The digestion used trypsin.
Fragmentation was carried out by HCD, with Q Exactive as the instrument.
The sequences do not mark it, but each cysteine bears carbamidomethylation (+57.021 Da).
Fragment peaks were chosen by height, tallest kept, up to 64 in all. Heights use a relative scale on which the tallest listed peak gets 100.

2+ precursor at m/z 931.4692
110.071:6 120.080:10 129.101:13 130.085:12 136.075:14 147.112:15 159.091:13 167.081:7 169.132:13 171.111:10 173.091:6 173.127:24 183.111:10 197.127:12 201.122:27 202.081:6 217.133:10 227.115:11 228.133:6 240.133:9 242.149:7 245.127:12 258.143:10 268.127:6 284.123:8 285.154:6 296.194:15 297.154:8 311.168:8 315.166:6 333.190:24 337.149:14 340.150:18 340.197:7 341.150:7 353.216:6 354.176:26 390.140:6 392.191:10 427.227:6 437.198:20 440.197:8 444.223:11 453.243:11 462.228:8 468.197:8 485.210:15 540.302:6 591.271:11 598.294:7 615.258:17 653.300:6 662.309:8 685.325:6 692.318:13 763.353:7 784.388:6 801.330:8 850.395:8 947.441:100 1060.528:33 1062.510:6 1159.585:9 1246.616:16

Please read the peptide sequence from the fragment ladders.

The 2+ precursor at m/z 931.4692 corresponds to a neutral mass of 1860.924 Da.

Series: y; read from: C-terminus; start: water plus a proton (19.018):
y1 147.112: +128.094 = K
y2 333.190: +186.078 = W
y3 462.228: +129.038 = E
y4 591.271: +129.043 = E
y5 662.309: +71.038 = A
y6 763.353: +101.044 = T
y7 850.395: +87.042 = S
y8 947.441: +97.046 = P
y9 1060.528: +113.087 = L/I
y10 1159.585: +99.057 = V
y11 1246.616: +87.031 = S
Delta mass, final y ion to intact peptide (MH+): 615.32 = an open gap

Reading, N- to C-terminus: <615.32>SVLPSTAEEWK (unresolved stretches are given as masses). Mass does not tell L from I, so L stands for either.

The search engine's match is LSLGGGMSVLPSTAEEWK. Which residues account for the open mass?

Gap 615.32 -> LSLGGGM (615.305)
The peptide's calculated mass is 1860.929 Da.

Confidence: 0.99
Ions assigned: y1-H2O = 129.101, y1-NH3 = 130.085, y1 = 147.112, W immonium = 159.091, internal LG = 171.111, internal TA = 173.091, a2 = 173.127, b2-H2O = 183.111, b2 = 201.122, internal LGG = 228.133, internal SLG-H2O = 240.133, internal SLG = 258.143, internal LGGG = 285.154, b3-H2O = 296.194, internal SLGG = 315.166, y2 = 333.190, b4-H2O = 353.216, y3-H2O = 444.223, y3 = 462.228, y4 = 591.271, b7-H2O = 598.294, internal PSTAEE = 615.258, y5 = 662.309, b8-H2O = 685.325, y6 = 763.353, b9-H2O = 784.388, y7 = 850.395, y8 = 947.441, y9 = 1060.528, y10 = 1159.585, y11 = 1246.616